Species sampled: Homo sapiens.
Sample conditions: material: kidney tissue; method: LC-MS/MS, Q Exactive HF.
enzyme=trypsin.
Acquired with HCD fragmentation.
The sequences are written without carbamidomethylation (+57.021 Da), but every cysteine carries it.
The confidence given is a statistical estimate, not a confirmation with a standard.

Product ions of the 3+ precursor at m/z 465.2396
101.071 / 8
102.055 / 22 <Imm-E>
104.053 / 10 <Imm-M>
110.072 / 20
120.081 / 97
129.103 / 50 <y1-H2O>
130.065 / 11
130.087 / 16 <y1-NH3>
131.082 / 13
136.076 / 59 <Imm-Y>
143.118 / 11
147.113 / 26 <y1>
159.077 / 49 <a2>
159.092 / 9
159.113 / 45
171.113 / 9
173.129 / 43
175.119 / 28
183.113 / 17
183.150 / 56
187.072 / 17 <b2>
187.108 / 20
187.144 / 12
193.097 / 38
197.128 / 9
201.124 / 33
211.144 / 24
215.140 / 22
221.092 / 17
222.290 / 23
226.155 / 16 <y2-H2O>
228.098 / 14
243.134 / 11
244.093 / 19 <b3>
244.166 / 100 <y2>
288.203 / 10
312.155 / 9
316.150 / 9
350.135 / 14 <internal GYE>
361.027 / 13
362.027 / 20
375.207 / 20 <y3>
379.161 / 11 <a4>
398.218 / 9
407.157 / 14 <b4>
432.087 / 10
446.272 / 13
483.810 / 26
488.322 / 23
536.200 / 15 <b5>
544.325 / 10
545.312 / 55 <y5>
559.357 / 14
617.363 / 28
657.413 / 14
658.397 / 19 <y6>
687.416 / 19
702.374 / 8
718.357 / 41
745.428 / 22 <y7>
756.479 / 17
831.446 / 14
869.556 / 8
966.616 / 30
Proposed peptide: DAGYEISLGLMPK
P(correct): 99%
Modifications: none
From protein: Alpha-aminoadipic semialdehyde synthase, mitochondrial (AASS, Q9UDR5)
Neutral mass: 1392.697 Da
Stretches of unproven order: D1-A2, G9-L10
Another precursor seems to contribute: LSASAPLVIHFLK (3+), giving b2 201.124, y4 544.325, y5 657.413, y6 756.479, y7 869.556, y8 966.616